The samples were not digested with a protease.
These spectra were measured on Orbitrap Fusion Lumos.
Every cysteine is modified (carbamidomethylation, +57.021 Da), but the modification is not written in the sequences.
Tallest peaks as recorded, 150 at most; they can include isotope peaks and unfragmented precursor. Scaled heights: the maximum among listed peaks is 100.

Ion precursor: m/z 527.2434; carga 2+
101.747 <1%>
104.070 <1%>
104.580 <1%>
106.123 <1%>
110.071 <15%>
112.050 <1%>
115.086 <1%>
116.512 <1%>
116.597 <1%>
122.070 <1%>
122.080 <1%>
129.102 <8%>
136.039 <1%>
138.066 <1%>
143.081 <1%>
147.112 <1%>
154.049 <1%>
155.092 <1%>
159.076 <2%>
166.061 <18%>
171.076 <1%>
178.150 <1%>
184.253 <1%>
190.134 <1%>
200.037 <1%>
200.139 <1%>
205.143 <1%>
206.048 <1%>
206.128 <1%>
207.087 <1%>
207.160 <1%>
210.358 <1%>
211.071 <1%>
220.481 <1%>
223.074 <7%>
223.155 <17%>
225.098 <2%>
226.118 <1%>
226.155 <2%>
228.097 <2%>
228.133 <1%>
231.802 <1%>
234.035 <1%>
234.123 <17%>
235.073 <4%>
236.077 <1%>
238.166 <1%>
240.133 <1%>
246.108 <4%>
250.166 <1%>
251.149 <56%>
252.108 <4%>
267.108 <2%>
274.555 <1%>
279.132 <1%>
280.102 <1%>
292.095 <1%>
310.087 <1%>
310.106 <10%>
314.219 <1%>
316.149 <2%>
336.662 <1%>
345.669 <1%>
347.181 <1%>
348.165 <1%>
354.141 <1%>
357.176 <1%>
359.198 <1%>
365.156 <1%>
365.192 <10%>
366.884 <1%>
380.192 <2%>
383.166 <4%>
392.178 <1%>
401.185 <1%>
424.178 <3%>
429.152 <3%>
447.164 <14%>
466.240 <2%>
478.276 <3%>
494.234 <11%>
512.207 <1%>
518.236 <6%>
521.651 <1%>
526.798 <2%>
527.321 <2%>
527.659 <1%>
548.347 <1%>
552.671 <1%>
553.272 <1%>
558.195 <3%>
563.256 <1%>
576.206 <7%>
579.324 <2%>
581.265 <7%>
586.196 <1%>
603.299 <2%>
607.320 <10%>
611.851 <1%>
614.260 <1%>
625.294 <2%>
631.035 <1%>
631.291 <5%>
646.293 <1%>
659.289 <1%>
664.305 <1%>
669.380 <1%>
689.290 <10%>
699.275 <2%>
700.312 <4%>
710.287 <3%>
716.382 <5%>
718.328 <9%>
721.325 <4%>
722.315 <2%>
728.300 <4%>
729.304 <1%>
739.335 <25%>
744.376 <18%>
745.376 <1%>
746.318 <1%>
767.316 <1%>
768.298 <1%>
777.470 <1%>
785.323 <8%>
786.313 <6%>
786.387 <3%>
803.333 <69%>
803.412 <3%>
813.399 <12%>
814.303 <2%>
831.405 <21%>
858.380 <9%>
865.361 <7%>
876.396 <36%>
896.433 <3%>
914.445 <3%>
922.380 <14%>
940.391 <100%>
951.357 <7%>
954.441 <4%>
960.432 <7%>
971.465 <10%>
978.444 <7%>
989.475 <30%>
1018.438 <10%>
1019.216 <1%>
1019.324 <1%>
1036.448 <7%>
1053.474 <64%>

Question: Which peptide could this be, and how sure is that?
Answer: LHNLEHSM[Oxidation]G, probability 99%

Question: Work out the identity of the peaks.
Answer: 223.074 y2+, 310.106 y3+, 447.164 y4+, 576.206 y5+, 689.290 y6+, 803.333 y7+, 940.391 y8+, 251.149 b2+, 365.192 b3+, 478.276 b4+, 607.320 b5+, 744.376 b6+, 831.405 b7+, 978.444 b8+, 159.076 y2-CH4SO+, 246.108 y3-CH4SO+, 292.095 y3-H2O+, 383.166 y4-CH4SO+, 429.152 y4-H2O+, 512.207 y5-CH4SO+, 558.195 y5-H2O+, 625.294 y6-CH4SO+, 739.335 y7-CH4SO+, 785.323 y7-H2O+, 786.313 y7-NH3+, 876.396 y8-CH4SO+, 922.380 y8-H2O+, 347.181 b3-H2O+, 348.165 b3-NH3+, 813.399 b7-H2O+, 914.445 b8-CH4SO+, 960.432 b8-H2O+, 223.155 a2+, 579.324 a5+, 716.382 a6+, 803.412 a7+, 518.236 parent-H2O++, 1053.474 parent+, 200.139 internal NL-CO, 207.087 internal HS-H2O, 225.098 internal HS, 228.133 internal NL, 235.073 internal SM[Oxidation], 252.108 internal HN, 267.108 internal EH, 354.141 internal EHS, 357.176 internal NLE, 380.192 internal LEH, 494.234 internal HNLE, 110.071 immonium H, 236.077 internal SM[Oxidation] 13C, 745.376 b6+ 13C

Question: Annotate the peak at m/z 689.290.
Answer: m/z 689.290 corresponds to y6+, i.e. the last 6 residues (LEHSMG), charge 1+.

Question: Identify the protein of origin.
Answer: Cathepsin S (CTSS, P25774, Homo sapiens), residues 61 to 69.

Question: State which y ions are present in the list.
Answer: y2, y3, y4, y5, y6, y7 and y8.

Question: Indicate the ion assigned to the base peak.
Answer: m/z 940.391 = y8+; the last 8 residues (HNLEHSMG), charge 1+.